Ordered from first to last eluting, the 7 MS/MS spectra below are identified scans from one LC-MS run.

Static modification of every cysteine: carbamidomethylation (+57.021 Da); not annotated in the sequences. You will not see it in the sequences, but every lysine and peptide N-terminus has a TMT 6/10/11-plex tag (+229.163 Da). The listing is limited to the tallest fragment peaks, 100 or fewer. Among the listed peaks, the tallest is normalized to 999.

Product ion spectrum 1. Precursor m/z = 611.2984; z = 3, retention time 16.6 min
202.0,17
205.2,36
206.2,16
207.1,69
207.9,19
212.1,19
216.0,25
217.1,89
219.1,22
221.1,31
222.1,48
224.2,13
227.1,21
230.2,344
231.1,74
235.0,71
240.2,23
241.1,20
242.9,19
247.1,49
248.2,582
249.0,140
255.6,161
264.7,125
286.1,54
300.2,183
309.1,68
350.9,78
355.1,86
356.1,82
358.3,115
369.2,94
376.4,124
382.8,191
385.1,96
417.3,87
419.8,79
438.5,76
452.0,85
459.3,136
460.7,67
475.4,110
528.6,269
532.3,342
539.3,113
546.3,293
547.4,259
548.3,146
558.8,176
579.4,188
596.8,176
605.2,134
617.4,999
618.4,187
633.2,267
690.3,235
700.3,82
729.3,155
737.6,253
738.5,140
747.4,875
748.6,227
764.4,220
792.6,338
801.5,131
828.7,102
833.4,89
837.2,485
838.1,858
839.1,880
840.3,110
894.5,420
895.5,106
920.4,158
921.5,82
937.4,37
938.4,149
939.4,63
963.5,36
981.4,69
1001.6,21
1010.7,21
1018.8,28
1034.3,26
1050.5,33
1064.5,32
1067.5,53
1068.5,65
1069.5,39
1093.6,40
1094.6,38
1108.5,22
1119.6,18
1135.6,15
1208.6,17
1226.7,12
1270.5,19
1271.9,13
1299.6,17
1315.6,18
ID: QTSAM[Oxidation]SSFGGTGGGSVR (near certain, 99%)
Fragment ions: 617.4 (b4), 747.4 (y9), 894.5 (y10), 230.2 (b2 2+), 532.3 (y6), 546.3 (b3), 633.2 (y7), 690.3 (y8), 748.6 (y9 iso1), 764.4 (b5), 382.8 (b5 2+), 618.4 (b4 iso1), 920.4 (b7-H2O), 938.4 (b7), 459.3 (b2), 358.3 (b1), 475.4 (y5), 895.5 (y10 iso1), 833.4 (b6-H2O), 921.5 (b7-H2O iso1), 981.4 (y11), 1068.5 (y12), 939.4 (b7 iso1), 1067.5 (b8-H2O), 1069.5 (y12 iso1), 963.5 (y11-H2O), 1050.5 (y12-H2O)

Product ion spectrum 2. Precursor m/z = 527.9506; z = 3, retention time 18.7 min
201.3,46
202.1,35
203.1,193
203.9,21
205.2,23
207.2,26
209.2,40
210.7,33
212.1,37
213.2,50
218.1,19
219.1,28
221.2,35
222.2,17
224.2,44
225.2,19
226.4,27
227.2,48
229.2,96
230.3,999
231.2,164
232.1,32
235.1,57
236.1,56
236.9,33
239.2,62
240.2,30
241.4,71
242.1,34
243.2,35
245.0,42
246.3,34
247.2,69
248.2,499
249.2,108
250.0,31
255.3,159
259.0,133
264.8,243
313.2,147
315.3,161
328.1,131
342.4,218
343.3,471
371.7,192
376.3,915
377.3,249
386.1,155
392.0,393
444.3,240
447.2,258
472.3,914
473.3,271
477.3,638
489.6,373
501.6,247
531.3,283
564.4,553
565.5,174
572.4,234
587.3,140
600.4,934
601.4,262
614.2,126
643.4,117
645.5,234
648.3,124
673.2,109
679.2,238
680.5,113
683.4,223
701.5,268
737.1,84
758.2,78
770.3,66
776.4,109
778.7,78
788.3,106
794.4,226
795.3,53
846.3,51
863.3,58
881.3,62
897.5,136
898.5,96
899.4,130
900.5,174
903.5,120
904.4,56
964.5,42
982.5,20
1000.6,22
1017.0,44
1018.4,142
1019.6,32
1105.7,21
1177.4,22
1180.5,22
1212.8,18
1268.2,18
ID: LEQTSDDSTK (near certain, 99%)
Fragment ions: 600.4 (b3), 376.3 (y1), 472.3 (b2), 477.3 (y2), 564.4 (y3), 343.3 (b1), 473.3 (b2 iso1), 701.5 (b4), 601.4 (b3 iso1), 377.3 (y1 iso1), 444.3 (a2), 572.4 (a3), 794.4 (y5), 683.4 (b4-H2O), 565.5 (y3 iso1), 315.3 (a1), 1018.4 (b7), 903.5 (b6), 788.3 (b5), 239.2 (y2 2+), 904.4 (b6 iso1), 795.3 (y5 iso1), 964.5 (y7-H2O), 1019.6 (b7 iso1), 1105.7 (b8), 982.5 (y7)

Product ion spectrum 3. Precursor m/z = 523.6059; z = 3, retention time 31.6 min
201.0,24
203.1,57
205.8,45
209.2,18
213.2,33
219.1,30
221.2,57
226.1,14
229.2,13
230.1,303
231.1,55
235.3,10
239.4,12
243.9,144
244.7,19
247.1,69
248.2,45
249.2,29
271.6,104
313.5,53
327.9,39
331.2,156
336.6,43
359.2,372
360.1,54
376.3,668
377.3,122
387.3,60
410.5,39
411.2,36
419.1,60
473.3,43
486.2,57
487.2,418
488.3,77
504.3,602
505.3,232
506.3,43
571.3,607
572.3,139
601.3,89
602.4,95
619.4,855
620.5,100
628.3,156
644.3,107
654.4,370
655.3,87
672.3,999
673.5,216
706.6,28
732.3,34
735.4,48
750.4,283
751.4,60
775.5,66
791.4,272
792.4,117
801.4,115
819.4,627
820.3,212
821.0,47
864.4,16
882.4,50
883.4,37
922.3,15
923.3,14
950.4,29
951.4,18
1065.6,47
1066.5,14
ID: EPDTFMDQK (near certain, 99%)
Fragment ions: 672.3 (b4), 619.4 (y3), 376.3 (y1), 819.4 (b5), 571.3 (b3), 504.3 (y2), 359.2 (b1), 654.4 (b4-H2O), 750.4 (y4), 791.4 (a5), 505.3 (y2 iso1), 820.3 (b5 iso1), 331.2 (a1), 572.3 (b3 iso1), 377.3 (y1 iso1), 801.4 (b5-H2O), 620.5 (y3 iso1), 602.4 (y3-NH3), 601.3 (y3-H2O), 655.3 (b4-H2O iso1), 751.4 (y4 iso1), 360.1 (b1 iso1), 1065.6 (b7), 336.6 (b4 2+), 950.4 (b6), 951.4 (b6 iso1), 1066.5 (b7 iso1)

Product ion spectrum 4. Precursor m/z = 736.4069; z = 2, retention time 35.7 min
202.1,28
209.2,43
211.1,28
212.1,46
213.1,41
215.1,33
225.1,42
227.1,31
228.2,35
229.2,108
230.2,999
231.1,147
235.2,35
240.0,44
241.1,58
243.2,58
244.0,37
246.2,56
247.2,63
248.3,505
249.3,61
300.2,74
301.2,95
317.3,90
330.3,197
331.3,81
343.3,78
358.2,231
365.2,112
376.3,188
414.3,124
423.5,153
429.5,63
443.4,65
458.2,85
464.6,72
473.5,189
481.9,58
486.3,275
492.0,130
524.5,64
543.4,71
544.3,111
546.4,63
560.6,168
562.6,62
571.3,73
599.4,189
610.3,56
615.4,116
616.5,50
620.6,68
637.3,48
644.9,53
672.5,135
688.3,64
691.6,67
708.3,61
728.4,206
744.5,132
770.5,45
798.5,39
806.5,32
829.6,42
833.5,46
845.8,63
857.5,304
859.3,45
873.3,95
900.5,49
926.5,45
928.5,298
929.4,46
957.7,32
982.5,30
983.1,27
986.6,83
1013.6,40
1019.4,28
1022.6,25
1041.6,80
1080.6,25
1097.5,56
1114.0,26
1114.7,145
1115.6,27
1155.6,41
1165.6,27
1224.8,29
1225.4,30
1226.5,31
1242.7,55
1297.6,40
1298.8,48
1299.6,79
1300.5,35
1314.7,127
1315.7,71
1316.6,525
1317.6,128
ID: QQLEEALNAAR (near certain, 99%)
Fragment ions: 857.5 (b5), 928.5 (b6), 486.3 (b2), 358.2 (b1), 728.4 (b4), 330.3 (a1), 599.4 (b3), 1114.7 (y10), 744.5 (y7), 414.3 (y4-NH3), 615.4 (y6), 544.3 (y5), 229.2 (y2-NH3), 317.3 (y3), 986.6 (y9), 1041.6 (b7), 300.2 (y3-NH3), 571.3 (a3), 246.2 (y2), 616.5 (y6 iso1), 900.5 (a6), 929.4 (b6 iso1), 1155.6 (b8), 1013.6 (a7), 1297.6 (b10), 228.2 (y2-H2O), 1115.6 (y10 iso1)

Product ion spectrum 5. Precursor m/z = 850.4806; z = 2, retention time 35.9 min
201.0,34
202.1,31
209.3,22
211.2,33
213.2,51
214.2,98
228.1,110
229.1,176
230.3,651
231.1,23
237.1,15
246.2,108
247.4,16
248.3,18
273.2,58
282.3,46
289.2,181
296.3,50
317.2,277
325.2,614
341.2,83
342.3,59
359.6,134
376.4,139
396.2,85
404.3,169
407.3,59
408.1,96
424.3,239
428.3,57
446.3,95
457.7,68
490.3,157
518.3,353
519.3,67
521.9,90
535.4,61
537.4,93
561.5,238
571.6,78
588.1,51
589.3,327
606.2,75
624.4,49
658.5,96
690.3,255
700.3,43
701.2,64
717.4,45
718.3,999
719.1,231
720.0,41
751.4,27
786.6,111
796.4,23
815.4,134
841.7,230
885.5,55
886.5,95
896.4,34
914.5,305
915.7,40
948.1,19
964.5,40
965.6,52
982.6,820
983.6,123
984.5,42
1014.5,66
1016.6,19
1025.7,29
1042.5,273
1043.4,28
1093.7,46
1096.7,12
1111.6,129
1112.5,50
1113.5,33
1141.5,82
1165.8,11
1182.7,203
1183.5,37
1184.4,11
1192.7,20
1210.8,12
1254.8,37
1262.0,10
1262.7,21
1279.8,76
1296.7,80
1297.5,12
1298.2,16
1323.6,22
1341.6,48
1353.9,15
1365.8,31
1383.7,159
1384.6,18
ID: SSNAEPVQVLSIAR (near certain, 99%)
Fragment ions: 718.3 (b5), 982.6 (y9), 518.3 (b3), 589.3 (b4), 914.5 (b7), 317.2 (b1), 1042.5 (b8), 690.3 (a5), 719.1 (b5 iso1), 841.7 (prec-H2O 2+), 1182.7 (y11), 289.2 (a1), 229.1 (y2-NH3), 404.3 (b2), 1383.7 (y13), 490.3 (a3), 376.4 (a2), 815.4 (b6), 1111.6 (y10), 983.6 (y9 iso1), 786.6 (y7), 228.1 (y2-H2O), 246.2 (y2), 658.5 (y6), 446.3 (y4), 886.5 (a7), 341.2 (y3-H2O), 1141.5 (b9), 1296.7 (y12), 519.3 (b3 iso1), 1014.5 (a8), 428.3 (y4-H2O), 885.5 (y8), 965.6 (y9-NH3), 1112.5 (y10 iso1), 1341.6 (b11), 1093.7 (y10-H2O), 700.3 (b5-H2O), 964.5 (y9-H2O), 915.7 (b7 iso1), 1254.8 (b10), 1183.5 (y11 iso1), 896.4 (b7-H2O), 1365.8 (y13-H2O), 1043.4 (b8 iso1), 1323.6 (b11-H2O), 1384.6 (y13 iso1)

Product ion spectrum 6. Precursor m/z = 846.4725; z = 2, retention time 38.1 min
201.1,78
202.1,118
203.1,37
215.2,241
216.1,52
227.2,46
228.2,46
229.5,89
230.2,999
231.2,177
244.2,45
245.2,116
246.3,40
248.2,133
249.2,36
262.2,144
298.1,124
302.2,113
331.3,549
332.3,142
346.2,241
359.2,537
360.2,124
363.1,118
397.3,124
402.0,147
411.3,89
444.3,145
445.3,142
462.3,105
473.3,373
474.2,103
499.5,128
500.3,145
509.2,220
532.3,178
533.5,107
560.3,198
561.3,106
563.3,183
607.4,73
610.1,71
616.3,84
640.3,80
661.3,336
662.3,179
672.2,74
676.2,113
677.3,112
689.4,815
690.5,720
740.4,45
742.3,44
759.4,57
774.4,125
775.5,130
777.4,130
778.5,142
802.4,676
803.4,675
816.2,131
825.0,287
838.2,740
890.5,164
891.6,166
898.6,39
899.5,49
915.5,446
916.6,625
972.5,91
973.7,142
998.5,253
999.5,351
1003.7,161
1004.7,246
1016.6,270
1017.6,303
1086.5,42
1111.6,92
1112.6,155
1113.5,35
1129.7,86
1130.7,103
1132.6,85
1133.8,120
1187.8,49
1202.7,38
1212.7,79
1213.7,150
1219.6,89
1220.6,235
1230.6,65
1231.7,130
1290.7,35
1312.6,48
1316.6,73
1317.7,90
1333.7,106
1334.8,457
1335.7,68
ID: ENSEILTITVTSR (near certain, 99%)
Fragment ions: 689.4 (b4), 802.4 (b5), 331.3 (a1), 359.2 (b1), 915.5 (b6), 473.3 (b2), 999.5 (b7-NH3), 1016.6 (b7), 998.5 (b7-H2O), 346.2 (y3-NH3), 560.3 (b3), 563.3 (y5), 532.3 (a3), 890.5 (y8), 1003.7 (y9), 1112.6 (b8-NH3), 1213.7 (b9-NH3), 444.3 (y4-H2O), 262.2 (y2), 777.4 (y7), 774.4 (a5), 360.2 (b1 iso1), 363.1 (y3), 1333.7 (y12), 462.3 (y4), 474.2 (b2 iso1), 1111.6 (b8-H2O), 1219.6 (y11), 1129.7 (b8), 1132.6 (y10), 1212.7 (b9-H2O), 1316.6 (y12-NH3), 1230.6 (b9), 759.4 (y7-H2O), 1312.6 (b10-NH3), 244.2 (y2-H2O), 898.6 (b6-NH3), 1113.5 (b8-NH3 iso1)

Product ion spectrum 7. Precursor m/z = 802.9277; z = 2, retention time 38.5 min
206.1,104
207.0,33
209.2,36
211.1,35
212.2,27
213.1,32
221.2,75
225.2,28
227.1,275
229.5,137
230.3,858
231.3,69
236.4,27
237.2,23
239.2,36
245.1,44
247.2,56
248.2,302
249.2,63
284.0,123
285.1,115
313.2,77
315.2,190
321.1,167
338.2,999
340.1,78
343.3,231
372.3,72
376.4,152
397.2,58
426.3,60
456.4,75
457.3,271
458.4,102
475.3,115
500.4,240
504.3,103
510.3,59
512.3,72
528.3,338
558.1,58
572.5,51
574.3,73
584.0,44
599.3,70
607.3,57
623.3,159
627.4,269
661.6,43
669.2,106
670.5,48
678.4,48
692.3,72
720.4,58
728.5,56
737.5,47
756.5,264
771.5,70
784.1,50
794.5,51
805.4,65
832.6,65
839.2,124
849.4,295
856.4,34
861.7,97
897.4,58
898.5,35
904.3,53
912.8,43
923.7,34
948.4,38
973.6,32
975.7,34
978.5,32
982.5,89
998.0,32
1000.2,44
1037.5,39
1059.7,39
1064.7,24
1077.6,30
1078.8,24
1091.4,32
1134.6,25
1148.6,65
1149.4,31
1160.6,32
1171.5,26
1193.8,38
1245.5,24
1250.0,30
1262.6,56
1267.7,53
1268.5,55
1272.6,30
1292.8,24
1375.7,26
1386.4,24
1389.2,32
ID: LNAVEPEIGDYR (near certain, 99%)
Fragment ions: 338.2 (y2), 528.3 (b3), 849.4 (y7), 457.3 (b2), 627.4 (b4), 756.5 (b5), 500.4 (a3), 343.3 (b1), 315.2 (a1), 321.1 (y2-NH3), 623.3 (y5), 458.4 (b2 iso1), 982.5 (b7), 1148.6 (y10), 728.5 (a5), 1262.6 (y11), 1267.7 (b10), 978.5 (y8), 1149.4 (y10 iso1), 1134.6 (b9-H2O)

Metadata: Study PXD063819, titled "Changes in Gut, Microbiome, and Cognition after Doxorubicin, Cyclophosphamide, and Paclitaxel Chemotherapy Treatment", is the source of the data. Biological source: Mus musculus. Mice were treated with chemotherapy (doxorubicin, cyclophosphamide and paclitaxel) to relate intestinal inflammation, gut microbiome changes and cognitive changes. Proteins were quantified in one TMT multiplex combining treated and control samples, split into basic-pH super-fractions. Digestion: trypsin. Recorded on Orbitrap Eclipse. Fragments were measured at unit resolution, so match them within 0.5 m/z.